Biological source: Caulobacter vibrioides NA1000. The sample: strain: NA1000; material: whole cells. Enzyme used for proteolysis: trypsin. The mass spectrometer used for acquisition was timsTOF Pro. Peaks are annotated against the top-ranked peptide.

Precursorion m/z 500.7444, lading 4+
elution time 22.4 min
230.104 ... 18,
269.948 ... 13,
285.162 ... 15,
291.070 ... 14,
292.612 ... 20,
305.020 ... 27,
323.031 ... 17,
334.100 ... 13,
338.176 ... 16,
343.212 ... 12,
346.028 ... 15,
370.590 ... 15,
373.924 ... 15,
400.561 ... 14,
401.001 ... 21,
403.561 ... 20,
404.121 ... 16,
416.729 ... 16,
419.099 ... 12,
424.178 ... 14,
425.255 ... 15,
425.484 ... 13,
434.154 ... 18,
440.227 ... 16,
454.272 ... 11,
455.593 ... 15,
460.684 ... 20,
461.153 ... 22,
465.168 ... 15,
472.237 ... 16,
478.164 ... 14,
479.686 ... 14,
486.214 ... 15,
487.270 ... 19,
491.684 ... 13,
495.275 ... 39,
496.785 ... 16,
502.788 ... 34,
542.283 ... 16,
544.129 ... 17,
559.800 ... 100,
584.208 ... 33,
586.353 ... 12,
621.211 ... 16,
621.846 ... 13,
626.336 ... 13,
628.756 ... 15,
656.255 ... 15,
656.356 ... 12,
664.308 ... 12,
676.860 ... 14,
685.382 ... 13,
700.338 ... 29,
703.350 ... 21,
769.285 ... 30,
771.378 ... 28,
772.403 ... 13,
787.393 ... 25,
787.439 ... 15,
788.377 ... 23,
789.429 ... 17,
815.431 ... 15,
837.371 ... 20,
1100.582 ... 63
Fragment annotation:
y7	789.429
y9^2 +SL	495.275
y10^2 +E	559.800
b5	584.208
b7 +AN	769.285
y6-NH3	685.382
y7-NH3	772.403
y10-H2O	1100.582
int(PPND)	424.178
Candidate: C[Carbamidomethyl]PPNDANIESLSGGEKRR
Est. probability: 90%
Alternative assignments: n/a
PTMs: carbamidomethylation on C1
Matched intensity: 26%
Cleavages seen: 5 of 17
Measured neutral mass: 1998.948 Da
Residues the ladder does not order: C1-D5, A6-N7, S10-L11, S12-R18